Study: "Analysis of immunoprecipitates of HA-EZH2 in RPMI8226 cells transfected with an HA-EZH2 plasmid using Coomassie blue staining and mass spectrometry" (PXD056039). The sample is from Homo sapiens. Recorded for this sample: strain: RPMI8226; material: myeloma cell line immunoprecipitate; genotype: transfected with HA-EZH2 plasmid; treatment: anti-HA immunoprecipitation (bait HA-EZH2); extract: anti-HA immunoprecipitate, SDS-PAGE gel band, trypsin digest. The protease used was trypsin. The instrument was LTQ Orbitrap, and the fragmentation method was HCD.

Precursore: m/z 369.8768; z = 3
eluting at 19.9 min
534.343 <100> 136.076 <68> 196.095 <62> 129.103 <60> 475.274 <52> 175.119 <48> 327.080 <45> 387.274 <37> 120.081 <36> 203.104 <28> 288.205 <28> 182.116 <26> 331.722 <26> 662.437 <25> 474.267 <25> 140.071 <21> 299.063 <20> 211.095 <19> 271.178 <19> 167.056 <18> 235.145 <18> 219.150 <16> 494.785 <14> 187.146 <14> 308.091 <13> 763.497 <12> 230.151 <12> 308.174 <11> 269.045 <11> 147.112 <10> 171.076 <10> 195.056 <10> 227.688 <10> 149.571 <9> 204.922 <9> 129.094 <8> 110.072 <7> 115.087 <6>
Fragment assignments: [(175.119, "y1 +R"), (288.205, "y2 +L"), (387.274, "y3 +V"), (534.343, "y4 +F"), (662.437, "y5 +K"), (331.722, "y5^2"), (763.497, "y6 +T"), (271.178, "y2-17"), (494.785, "y8-18^2"), (203.104, "a2"), (120.081, "imm(F)")]
Interpretation: TENTKFVLR - very high
Modifications: none; Monoisotopic mass: 1106.6084 Da; Precursor mass error: +0.1 ppm; Backbone bonds with an ion: 6 of 8; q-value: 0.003; Source protein: Unconventional myosin-VI (MYO6, Q9UM54); Protein positions: 158-166; Protein's organism: Homo sapiens; Observed mass: 1106.609 Da; Stretches of unproven order: T1-N3